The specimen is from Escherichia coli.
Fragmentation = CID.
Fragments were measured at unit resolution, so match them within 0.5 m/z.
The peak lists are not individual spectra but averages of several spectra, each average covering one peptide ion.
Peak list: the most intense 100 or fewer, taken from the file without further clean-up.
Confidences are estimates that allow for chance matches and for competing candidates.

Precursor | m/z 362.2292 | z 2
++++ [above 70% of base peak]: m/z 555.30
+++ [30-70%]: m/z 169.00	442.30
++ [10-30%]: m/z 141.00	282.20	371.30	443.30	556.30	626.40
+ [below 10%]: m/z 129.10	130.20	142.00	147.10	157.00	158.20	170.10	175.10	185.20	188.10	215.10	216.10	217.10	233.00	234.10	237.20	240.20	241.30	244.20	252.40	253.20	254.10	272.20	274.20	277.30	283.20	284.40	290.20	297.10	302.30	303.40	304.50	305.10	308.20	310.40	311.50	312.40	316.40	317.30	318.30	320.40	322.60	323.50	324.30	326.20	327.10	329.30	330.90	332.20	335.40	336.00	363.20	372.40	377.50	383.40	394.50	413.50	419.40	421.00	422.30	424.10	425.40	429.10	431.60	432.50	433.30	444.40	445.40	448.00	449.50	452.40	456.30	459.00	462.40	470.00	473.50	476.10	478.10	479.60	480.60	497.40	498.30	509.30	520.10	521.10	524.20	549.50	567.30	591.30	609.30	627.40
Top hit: PAIAPVR
ID confidence: secure
Explained intensity: 70% | Bonds covered: 5 of 6 | Protein: Ribonucleoside-diphosphate reductase 1 subunit alpha (nrdA, P00452) | Protein positions: 428-434 | Order not fixed by the main ion series: P5-V6
Peak identities:
a2: 141.00
b2: 169.00
y1: 175.10
b3: 282.20
y3: 371.30
y3 M+1: 372.40
y4: 442.30
y4 M+1: 443.30
y5: 555.30
y5 M+1: 556.30
y6: 626.40
y6 M+1: 627.40